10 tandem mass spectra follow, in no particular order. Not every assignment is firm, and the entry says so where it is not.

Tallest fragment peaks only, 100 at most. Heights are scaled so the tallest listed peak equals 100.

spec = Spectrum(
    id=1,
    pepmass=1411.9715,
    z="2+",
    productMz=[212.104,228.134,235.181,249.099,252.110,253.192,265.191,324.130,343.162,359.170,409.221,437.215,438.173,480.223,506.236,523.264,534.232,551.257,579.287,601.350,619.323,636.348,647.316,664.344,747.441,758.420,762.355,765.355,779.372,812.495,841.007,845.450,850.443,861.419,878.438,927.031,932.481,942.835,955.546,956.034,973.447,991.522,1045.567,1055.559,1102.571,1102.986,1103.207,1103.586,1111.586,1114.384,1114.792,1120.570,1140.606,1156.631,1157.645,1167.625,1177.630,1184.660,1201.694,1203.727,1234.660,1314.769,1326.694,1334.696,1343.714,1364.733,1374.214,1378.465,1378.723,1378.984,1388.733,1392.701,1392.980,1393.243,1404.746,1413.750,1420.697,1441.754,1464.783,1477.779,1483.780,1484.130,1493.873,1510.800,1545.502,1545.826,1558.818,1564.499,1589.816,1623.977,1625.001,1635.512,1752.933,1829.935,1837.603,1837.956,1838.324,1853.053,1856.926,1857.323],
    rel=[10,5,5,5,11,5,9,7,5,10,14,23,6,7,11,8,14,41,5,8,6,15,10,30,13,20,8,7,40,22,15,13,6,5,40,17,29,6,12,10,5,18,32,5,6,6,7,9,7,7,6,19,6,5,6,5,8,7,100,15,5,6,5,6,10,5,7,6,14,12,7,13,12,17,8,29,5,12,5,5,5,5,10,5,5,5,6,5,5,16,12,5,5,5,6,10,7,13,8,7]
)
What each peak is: none made
Interpretation: unassigned

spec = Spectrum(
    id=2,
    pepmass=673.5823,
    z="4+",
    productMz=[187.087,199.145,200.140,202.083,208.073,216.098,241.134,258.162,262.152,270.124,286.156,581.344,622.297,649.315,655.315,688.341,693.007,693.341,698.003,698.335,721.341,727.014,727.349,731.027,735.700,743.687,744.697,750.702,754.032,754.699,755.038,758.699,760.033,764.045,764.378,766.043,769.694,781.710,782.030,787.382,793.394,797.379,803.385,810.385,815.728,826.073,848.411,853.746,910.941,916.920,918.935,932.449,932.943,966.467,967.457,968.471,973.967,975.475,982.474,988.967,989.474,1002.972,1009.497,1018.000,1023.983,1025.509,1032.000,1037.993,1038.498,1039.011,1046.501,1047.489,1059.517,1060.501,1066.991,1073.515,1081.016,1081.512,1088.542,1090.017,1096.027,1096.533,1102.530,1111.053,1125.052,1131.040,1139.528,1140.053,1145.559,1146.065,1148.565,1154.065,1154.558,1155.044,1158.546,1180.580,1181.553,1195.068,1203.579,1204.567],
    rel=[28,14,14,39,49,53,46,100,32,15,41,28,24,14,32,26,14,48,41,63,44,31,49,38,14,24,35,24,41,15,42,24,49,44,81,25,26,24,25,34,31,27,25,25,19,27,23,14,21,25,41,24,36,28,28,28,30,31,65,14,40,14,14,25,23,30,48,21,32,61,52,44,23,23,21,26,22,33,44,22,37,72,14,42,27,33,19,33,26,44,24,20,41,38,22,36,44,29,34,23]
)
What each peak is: none made
Interpretation: not identified

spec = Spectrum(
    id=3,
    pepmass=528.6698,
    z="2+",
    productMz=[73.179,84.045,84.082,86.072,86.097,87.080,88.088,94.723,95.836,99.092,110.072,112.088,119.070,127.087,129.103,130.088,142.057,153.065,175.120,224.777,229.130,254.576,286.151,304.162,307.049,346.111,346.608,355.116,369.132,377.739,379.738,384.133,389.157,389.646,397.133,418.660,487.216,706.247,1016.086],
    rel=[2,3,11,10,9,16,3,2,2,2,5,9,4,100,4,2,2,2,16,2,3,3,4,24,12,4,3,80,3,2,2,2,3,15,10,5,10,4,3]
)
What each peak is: none made
Interpretation: not identified

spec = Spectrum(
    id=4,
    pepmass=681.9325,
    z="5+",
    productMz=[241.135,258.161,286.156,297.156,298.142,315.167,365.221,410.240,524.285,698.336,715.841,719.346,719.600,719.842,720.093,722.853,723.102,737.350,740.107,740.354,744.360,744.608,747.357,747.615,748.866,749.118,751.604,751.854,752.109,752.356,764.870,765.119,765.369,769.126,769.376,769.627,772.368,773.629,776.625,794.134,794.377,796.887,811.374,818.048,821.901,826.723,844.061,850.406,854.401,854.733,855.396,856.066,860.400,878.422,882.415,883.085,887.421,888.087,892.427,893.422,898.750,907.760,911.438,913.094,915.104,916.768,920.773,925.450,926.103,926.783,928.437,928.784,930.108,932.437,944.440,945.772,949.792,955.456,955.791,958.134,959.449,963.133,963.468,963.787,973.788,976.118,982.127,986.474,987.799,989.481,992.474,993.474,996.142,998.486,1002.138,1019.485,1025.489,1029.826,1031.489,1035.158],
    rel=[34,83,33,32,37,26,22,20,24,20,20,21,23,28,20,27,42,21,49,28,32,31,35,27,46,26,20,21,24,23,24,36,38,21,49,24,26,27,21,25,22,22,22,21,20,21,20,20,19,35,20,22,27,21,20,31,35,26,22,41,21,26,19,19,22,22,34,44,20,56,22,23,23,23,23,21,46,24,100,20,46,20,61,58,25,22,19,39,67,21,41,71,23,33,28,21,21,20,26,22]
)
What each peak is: none made
Interpretation: none found

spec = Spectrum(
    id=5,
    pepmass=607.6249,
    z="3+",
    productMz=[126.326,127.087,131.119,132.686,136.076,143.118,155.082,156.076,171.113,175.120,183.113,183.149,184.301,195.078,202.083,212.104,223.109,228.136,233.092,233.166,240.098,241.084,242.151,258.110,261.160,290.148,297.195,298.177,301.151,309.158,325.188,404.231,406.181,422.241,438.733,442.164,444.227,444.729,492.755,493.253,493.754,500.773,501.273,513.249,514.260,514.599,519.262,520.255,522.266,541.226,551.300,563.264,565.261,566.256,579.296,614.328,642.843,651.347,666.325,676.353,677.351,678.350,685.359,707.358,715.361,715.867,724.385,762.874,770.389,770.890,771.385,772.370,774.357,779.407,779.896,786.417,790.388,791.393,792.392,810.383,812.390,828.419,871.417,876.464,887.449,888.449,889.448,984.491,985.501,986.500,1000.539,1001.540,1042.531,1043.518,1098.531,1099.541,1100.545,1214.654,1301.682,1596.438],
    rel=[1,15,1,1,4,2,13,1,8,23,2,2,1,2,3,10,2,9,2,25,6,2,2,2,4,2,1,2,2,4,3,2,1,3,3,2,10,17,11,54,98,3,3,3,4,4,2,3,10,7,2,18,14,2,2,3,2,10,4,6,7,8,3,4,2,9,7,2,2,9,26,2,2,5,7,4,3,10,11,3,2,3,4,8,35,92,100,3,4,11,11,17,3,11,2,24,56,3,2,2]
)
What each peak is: none made
Interpretation: unknown

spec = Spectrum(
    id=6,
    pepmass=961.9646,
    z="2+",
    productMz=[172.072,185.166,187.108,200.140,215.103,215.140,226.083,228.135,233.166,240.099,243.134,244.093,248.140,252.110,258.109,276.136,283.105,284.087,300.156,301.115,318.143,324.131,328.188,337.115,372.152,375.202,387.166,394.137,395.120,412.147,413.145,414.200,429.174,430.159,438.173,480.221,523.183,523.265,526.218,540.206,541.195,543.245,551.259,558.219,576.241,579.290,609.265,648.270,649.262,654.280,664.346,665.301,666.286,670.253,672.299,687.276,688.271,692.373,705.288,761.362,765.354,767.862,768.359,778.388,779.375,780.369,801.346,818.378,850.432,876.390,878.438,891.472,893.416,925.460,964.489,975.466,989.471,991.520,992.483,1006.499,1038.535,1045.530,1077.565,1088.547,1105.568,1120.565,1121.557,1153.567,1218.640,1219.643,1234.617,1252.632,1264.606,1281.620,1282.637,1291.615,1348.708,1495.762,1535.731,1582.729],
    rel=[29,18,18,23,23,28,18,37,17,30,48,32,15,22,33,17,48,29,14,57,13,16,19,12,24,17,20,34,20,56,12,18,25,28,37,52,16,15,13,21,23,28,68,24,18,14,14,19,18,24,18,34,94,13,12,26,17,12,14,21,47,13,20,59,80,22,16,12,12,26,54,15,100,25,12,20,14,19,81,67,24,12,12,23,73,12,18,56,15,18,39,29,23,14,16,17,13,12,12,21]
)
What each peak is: none made
Interpretation: none found

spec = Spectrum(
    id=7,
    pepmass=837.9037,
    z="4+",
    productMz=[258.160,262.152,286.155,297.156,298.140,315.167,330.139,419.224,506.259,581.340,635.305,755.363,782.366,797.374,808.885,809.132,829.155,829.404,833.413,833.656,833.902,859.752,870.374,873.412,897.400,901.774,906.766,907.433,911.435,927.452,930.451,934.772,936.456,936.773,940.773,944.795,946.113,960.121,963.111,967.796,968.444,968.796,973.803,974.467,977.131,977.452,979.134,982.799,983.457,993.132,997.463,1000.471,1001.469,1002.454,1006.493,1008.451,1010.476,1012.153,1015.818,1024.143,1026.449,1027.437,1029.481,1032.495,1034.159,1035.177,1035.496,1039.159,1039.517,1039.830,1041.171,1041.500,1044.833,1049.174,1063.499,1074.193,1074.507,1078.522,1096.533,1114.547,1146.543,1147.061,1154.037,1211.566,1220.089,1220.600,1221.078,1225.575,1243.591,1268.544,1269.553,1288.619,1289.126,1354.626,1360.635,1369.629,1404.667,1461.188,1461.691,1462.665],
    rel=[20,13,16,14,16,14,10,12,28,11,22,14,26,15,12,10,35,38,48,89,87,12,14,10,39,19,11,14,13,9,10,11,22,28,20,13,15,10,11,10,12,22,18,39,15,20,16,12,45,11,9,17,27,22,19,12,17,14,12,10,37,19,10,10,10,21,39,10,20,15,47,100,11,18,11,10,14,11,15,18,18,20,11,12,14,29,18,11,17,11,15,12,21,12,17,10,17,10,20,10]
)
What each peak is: none made
Interpretation: not identified

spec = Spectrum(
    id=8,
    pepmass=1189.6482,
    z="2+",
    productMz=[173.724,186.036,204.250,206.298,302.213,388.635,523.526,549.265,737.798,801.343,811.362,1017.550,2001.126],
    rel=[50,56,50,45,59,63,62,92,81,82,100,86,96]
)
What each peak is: none made
Interpretation: no peptide assigned

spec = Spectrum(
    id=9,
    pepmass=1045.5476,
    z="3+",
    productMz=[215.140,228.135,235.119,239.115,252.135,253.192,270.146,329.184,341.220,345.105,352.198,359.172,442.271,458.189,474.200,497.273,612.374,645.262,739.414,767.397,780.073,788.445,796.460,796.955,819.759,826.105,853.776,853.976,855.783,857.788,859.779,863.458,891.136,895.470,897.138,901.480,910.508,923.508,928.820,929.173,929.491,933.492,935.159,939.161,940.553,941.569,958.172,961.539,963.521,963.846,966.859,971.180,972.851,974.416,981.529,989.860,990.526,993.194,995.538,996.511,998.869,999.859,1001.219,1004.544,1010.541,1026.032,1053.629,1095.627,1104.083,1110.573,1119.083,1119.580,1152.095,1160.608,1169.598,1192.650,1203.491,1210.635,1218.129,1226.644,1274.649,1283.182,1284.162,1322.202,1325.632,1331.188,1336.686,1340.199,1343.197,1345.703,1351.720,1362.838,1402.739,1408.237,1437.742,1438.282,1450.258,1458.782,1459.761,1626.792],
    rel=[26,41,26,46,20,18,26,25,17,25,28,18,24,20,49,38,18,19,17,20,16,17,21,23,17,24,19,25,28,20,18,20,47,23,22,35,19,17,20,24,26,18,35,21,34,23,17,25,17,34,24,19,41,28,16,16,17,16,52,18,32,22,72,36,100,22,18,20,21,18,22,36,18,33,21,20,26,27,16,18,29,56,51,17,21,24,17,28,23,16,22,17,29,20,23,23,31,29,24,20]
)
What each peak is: none made
Interpretation: not identified

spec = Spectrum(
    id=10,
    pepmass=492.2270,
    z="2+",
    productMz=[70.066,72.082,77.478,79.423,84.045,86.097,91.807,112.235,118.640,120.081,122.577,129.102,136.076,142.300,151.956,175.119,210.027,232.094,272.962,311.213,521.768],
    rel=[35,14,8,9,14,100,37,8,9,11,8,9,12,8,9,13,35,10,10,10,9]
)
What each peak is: none made
Interpretation: no confident match

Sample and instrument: Sampled organism(s): Homo sapiens. Tandem affinity purification of tagged monobodies against STAT3 from two human leukemia cell lines to test target specificity. Each lane of the SDS-PAGE gel was cut into 4 slices, giving 16 samples. The design is an affinity-enrichment experiment using two monobodies in Jurkat and K562 cells. Spectra from Q Exactive.